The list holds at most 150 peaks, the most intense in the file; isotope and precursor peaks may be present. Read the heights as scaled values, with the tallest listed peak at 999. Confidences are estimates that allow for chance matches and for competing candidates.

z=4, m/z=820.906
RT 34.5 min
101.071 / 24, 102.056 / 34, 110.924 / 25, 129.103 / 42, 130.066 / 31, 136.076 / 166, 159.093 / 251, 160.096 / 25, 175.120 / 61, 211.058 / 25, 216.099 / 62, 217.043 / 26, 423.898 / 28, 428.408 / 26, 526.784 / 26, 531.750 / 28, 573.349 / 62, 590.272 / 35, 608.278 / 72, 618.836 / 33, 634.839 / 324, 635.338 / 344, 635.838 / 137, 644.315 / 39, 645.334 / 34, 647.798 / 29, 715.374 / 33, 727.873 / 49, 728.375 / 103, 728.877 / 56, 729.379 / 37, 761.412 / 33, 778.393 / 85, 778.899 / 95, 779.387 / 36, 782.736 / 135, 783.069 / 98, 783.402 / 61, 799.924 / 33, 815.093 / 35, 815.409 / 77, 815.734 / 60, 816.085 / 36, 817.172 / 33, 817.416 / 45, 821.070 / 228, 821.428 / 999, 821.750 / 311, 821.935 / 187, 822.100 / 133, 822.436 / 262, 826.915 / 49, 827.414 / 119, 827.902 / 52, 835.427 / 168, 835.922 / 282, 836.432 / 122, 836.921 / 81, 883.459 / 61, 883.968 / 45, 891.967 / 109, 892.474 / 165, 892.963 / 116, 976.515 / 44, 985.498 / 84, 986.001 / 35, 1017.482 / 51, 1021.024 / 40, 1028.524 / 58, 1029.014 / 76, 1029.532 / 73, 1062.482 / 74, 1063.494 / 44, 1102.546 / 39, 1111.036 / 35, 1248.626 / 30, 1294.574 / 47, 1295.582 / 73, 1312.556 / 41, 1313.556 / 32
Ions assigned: 635.338 = y11^2+ iso1; 634.839 = y11^2+; 835.922 = y14^2+ iso1; 159.093 = immonium W; 835.427 = y14^2+; 136.076 = immonium Y; 892.474 = y15^2+ iso1; 635.838 = y11^2+ iso2; 891.967 = y15^2+; 778.899 = y13^2+ iso1; 778.393 = y13^2+; 1062.482 = b10; 1295.582 = b12-17; 608.278 = b6; 573.349 = y4; 216.099 = NT internal; 175.120 = y1; 883.459 = y15-17^2+; 1028.524 = y17^2+; 727.873 = y12^2+; 826.915 = y14-17^2+; 1294.574 = b12-18; 883.968 = y15-17^2+ iso1; 1063.494 = b10 iso1; 1312.556 = b12; 590.272 = b6-18; 102.056 = a1; 1313.556 = b12 iso1; 647.798 = b12-18^2+; 531.750 = b10^2+; 526.784 = y9-18^2+; 160.096 = immonium W iso1; 101.071 = immonium Q
Best candidate: EAAQHAPDLEYSWLNTWPTTPSPDLRER - 90%
From protein: Universal stress protein UspA-like protein (DEACI_0472, A0A8S0VVN4)
Location: 45-72
Protein's organism: Acididesulfobacillus acetoxydans
Measured neutral mass: 3279.595 Da

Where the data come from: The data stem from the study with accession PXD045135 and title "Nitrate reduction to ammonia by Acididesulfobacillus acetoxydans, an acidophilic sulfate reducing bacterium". Material from Acididesulfobacillus acetoxydans was analysed. The enzyme used for digestion was trypsin. Acquisition details: instrument Orbitrap Exploris 480, fragmentation HCD.